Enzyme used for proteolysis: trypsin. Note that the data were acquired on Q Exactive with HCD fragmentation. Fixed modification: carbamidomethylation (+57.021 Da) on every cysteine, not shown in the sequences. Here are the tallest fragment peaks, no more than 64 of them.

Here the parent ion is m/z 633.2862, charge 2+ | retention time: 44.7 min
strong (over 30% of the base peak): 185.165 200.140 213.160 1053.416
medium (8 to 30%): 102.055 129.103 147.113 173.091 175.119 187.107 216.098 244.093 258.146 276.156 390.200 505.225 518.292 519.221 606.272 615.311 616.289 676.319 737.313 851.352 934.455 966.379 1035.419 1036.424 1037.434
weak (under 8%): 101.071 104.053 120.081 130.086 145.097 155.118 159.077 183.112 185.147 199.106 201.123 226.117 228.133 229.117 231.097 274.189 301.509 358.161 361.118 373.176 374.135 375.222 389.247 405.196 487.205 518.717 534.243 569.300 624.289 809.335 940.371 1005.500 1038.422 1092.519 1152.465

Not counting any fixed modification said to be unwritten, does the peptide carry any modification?
Negative.

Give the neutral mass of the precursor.
From (m/z − 1.00728) × 2 we get 1264.558 Da.

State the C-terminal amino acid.
K (lysine).

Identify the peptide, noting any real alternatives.
1. LVSDNMTDNEK | 0.99

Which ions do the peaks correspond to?
| m/z | ion |
|---|---|
| 102.055 | immonium E |
| 104.053 | immonium M |
| 129.103 | y1-H2O |
| 130.086 | y1-NH3 |
| 147.113 | y1 |
| 185.165 | a2 |
| 187.107 | internal VS |
| 213.160 | b2 |
| 216.098 | internal NE-CO |
| 244.093 | internal NE |
| 258.146 | y2-H2O |
| 276.156 | y2 |
| 361.118 | internal DNM |
| 373.176 | y3-NH3 |
| 390.200 | y3 |
| 505.225 | y4 |
| 606.272 | y5 |
| 624.289 | prec-H2O(2+) |
| 737.313 | y6 |
| 851.352 | y7 |
| 966.379 | y8 |
| 1053.416 | y9 |

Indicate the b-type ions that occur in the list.
b2.

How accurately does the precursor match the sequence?
-2.1 ppm, based on a calculated m/z of 633.2875.

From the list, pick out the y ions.
y1, y2, y3, y4, y5, y6, y7, y8 and y9.

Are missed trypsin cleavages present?
Missed cleavages: none.